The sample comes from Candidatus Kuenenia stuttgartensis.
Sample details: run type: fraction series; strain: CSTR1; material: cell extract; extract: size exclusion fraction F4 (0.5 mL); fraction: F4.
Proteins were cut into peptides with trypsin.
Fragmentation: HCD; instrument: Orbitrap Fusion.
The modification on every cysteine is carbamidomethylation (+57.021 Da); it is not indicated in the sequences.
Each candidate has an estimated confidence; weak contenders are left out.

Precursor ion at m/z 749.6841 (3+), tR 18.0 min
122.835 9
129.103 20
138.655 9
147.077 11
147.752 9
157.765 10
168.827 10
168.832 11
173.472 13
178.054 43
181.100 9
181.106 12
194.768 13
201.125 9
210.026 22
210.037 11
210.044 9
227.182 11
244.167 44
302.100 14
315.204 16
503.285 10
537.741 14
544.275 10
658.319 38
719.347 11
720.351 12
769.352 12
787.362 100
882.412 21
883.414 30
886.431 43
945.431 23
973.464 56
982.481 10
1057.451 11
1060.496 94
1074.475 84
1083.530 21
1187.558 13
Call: AKEANNTSEEISSVENNDAPK
Probability: 99%
PTMs: none; Calculated mass: 2246.0299 Da; Precursor mass error: +0.3 ppm; Explained intensity: 63%; Bonds covered: 10 of 20; Organism: Kuenenia stuttgartiensis; Measured neutral mass: 2246.030 Da; Residues the ladder does not order: A1-E9, N17-D18, P20-K21
Fragment matches:
122.835 9 unknown
129.103 20 y1-H2O
138.655 9 unknown
147.077 11 unknown
147.752 9 unknown
157.765 10 unknown
168.827 10 unknown
168.832 11 unknown
173.472 13 unknown
178.054 43 unknown
181.100 9 unknown
181.106 12 unknown
194.768 13 unknown
201.125 9 int IS
210.026 22 unknown
210.037 11 unknown
210.044 9 unknown
227.182 11 unknown
244.167 44 y2
302.100 14 unknown
315.204 16 y3
503.285 10 unknown
537.741 14 b10^2
544.275 10 y5
658.319 38 y6
719.347 11 unknown
720.351 12 unknown
769.352 12 y7-H2O
787.362 100 y7
882.412 21 unknown
883.414 30 unknown
886.431 43 y8
945.431 23 b9
973.464 56 y9
982.481 10 unknown
1057.451 11 b10-NH3
1060.496 94 y10
1074.475 84 b10
1083.530 21 unknown
1187.558 13 b11